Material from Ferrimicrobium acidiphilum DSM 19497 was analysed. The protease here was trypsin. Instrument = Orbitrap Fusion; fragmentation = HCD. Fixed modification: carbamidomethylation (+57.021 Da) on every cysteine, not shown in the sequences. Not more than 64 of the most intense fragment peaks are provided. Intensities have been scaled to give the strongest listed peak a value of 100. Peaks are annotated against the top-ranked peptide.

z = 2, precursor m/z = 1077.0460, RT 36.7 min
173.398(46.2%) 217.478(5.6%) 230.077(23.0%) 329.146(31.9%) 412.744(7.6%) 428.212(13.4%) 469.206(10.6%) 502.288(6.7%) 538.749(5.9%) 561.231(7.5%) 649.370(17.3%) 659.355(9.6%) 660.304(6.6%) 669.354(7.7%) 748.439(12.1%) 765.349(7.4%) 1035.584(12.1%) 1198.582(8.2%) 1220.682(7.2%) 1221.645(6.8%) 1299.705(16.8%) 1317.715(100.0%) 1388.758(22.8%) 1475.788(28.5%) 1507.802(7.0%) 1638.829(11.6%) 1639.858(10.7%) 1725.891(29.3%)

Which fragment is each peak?
649.370 y_5; 748.439 y_6 +V; 1035.584 y_9 +STV; 1220.682 y_11 +NA; 1317.715 y_12 +P; 659.355 y_12++; 1388.758 y_13 +A; 1475.788 y_14 +S; 1638.829 y_15 +Y; 1725.891 y_16 +S; 230.077 b_2 +DN; 329.146 b_3 +V; 428.212 b_4 +V; 765.349 b_7 +SYS; 1299.705 y_12-H2O; 660.304 b_6-H2O

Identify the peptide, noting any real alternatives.
DNVVSYSAPNASTVVFQLNK
Reliability: 0.99
Other possibilities: none close